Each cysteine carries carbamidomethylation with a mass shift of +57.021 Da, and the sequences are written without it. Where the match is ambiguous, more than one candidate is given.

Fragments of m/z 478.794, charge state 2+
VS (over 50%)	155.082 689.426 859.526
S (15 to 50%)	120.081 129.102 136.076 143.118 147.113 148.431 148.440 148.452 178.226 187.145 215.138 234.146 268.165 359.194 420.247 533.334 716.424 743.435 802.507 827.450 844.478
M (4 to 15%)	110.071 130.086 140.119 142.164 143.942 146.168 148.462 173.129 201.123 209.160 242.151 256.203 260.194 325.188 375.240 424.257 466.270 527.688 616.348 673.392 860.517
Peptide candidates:
1. PGIGVISVSK [0.99]
PTMs: none
Monoisotopic mass: 955.5702 Da
Share of listed intensity explained: 42%
Bond coverage: 8 of 9
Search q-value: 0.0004
Order taken from the database: S7-V8
Peaks accounted for: {"y1-H2O": 129.102, "y1-NH3": 130.086, "y1": 147.113, "b2": 155.082, "y2": 234.146, "b3": 268.165, "b4": 325.188, "y4": 420.247, "b5": 424.257, "y5": 533.334, "y7": 689.426, "y8": 802.507, "y9": 859.526}

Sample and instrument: Digest: trypsin. Acquired on Orbitrap Fusion Lumos with HCD.